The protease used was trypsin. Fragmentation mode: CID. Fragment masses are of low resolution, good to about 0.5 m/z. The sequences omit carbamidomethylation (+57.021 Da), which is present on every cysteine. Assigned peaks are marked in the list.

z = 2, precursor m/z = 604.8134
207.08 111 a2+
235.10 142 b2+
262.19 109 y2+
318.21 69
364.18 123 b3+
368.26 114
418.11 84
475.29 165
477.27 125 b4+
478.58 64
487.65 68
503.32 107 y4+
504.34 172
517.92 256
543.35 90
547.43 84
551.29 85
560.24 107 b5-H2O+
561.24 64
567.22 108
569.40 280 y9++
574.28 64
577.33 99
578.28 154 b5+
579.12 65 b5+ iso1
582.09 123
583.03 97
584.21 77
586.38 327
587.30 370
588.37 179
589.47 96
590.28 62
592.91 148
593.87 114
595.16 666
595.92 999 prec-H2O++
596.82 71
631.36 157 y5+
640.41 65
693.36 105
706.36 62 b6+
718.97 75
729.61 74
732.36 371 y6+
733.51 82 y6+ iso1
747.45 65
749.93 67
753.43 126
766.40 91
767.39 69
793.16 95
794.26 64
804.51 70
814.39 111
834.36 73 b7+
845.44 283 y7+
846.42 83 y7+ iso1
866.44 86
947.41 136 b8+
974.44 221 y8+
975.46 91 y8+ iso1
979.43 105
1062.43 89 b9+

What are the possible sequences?
AYELTQQLDK (confidence 99%)

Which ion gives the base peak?
Ion prec-H2O++ is the peak at m/z 595.92: the whole peptide after loss of water.